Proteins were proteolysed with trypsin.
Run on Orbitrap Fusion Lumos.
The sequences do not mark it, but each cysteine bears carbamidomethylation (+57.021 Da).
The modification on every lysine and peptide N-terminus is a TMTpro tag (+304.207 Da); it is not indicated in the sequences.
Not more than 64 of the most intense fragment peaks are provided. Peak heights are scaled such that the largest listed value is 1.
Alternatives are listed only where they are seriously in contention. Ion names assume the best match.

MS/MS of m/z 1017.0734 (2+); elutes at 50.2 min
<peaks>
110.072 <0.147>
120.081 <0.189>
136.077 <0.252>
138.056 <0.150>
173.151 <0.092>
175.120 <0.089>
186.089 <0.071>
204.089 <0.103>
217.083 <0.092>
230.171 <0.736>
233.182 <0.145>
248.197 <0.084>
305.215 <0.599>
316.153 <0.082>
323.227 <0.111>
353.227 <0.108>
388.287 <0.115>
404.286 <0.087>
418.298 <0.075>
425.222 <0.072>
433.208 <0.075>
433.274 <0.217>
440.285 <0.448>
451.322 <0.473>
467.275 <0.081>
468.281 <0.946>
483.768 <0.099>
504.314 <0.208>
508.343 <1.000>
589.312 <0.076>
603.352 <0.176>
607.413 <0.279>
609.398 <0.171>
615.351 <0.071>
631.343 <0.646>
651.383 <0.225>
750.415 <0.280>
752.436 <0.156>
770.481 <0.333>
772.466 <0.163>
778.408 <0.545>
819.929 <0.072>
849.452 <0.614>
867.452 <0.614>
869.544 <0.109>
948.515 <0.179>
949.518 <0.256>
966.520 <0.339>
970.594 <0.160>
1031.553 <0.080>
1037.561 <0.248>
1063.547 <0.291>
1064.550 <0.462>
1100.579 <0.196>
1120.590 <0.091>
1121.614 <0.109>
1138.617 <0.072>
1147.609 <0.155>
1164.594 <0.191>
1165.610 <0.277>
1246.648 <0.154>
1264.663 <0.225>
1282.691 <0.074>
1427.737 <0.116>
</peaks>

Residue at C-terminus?
Lysine (K)

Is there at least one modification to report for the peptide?
Modifications to report: none.

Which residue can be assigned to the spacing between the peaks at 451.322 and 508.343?
Gap: 57.021 | Match: glycine (G) | Residue mass: 57.021

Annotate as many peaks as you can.
451.32 -> y1 +K; 508.34 -> y2 +G; 607.41 -> y3 +V; 770.48 -> y4 +Y; 869.54 -> y5 +V; 970.59 -> y6 +T; 468.28 -> b1 +Y; 631.34 -> b2 +Y; 778.41 -> b3 +F; 849.45 -> b4 +A; 948.52 -> b5 +V; 1063.55 -> b6 +D; 1164.59 -> b7 +T; 440.29 -> a1; 603.35 -> a2; 750.42 -> a3; 217.08 -> internal DT; 316.15 -> internal VDT; 433.21 -> internal FAVD; 120.08 -> imm(F); 136.08 -> imm(Y); 305.22 -> cleaved tag

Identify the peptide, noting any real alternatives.
YYFAVDTVYVGK, confident, 99%